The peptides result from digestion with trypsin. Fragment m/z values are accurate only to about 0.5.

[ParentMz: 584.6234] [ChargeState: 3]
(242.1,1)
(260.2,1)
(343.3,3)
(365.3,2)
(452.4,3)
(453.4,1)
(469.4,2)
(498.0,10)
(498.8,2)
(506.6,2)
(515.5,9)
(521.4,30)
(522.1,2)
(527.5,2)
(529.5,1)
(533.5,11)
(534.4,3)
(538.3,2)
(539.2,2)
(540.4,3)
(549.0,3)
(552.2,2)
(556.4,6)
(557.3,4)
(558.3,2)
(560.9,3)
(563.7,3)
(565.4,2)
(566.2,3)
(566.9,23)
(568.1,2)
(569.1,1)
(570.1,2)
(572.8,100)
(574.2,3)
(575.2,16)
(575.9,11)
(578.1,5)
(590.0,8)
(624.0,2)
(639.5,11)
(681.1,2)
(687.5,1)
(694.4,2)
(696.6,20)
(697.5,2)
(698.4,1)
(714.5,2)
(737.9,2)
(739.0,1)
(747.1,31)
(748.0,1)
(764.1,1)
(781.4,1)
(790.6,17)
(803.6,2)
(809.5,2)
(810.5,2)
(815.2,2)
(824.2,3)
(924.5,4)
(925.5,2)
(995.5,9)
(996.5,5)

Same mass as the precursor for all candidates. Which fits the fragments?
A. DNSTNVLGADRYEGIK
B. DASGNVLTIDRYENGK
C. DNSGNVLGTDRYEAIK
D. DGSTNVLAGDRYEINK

The answer is D, DGSTNVLAGDRYEINK. Matching b and y ions: 4 for A, 2 for B, 6 for C and 13 for D.

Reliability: 99%
Fragment matches:
- y8^2, 498.0
- y9^2, 533.5
- y10^2, 590.0
- y11^2, 639.5
- y12^2, 696.6
- y13^2, 747.1
- y14^2, 790.6
- y14^3, 527.5
- b6, 574.2
- y14-H2O^3, 521.4